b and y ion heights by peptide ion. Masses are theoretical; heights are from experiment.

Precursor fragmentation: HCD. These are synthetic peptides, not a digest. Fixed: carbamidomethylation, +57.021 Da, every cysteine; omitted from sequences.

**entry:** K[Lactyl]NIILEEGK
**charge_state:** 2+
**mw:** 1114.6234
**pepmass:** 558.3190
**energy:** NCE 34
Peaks
147.113:7 y1
204.134:37 y2
315.166:100 b2
333.177:35 y3
428.250:47 b3
462.219:31 y4
485.266:5 b8^2
541.334:7 b4
575.304:64 y5
688.388:61 y6
801.472:50 y7
912.504:1 b7
915.515:30 y8

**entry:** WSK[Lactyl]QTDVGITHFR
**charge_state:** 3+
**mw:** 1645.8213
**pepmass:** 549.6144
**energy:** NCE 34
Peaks
175.119:13 y1
230.127:10 y3^2
237.621:1 b3^2
274.119:11 b2
280.651:19 y4^2
322.187:18 y2
337.193:5 y5^2
365.703:15 y6^2
415.238:8 y7^2
459.246:28 y3
472.751:2 y8^2
474.235:6 b3
523.275:4 y9^2
544.275:3 b9^2
560.294:81 y4
587.304:3 y10^2
602.293:6 b4
673.378:18 y5
687.362:3 y11^2
730.399:100 y6
730.878:5 y12^2
818.368:9 b6
829.468:29 y7
944.495:17 y8
974.458:3 b8
1045.542:27 y9
1173.601:13 y10

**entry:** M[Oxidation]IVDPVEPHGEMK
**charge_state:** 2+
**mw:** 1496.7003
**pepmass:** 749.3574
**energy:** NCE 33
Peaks
147.113:7 y1
261.127:43 b2
278.153:5 y2
360.195:38 b3
407.196:1 y3
464.217:15 y4
475.222:15 b4
512.250:12 y9^2
569.763:2 y10^2
601.276:10 y5
698.329:71 y6
800.386:1 b7
827.372:15 y7
926.440:3 y8
1023.493:100 y9
1138.520:40 y10
1220.562:1 b11
1237.588:32 y11

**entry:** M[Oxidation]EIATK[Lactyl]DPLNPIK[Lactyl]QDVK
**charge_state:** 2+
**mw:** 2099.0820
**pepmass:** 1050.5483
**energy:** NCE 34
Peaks
147.113:15 y1
246.181:8 y2
277.085:69 b2
361.208:9 y3
390.169:100 b3
461.206:16 b4
489.267:13 y4
562.254:4 b5
689.383:35 y5
877.397:10 b7
899.520:95 y7
1013.563:26 y8
1223.699:80 y10
1338.726:32 y11
1538.842:5 y12
1639.890:13 y13
1710.927:10 y14

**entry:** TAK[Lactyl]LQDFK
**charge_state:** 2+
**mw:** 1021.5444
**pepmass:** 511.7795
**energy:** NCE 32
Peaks
147.113:40 y1
173.092:61 b2
294.181:95 y2
325.679:1 y5^2
373.208:58 b3
409.208:41 y3
425.737:28 y6^2
438.727:1 b7^2
461.256:13 y7^2
486.292:7 b4
537.267:39 y4
614.351:1 b5
650.351:100 y5
729.378:3 b6
850.467:99 y6
921.504:21 y7

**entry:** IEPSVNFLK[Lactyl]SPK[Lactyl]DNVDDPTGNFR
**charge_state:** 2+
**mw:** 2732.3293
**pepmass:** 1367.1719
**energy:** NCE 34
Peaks
175.119:7 y1
243.134:5 b2
322.187:2 y2
436.230:2 y3
493.252:3 y4
594.299:2 y5
640.330:3 b6
691.352:100 y6
787.398:2 b7
806.379:16 y7
921.406:6 y8
1020.474:3 y9
1134.517:14 y10
1249.544:5 y11
1449.661:2 y12
1546.713:27 y13
1633.745:19 y14
1833.861:8 y15
1946.945:3 y16

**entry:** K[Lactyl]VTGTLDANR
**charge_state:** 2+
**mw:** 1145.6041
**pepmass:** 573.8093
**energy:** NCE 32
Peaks
175.119:9 y1
289.162:1 y2
300.192:20 b2
345.182:1 y6^2
360.199:14 y3
401.239:11 b3
424.217:1 y8^2
458.261:1 b4
475.226:6 y4
559.309:2 b5
588.310:8 y5
672.393:1 b6
689.358:8 y6
746.379:21 y7
847.427:100 y8
946.495:10 y9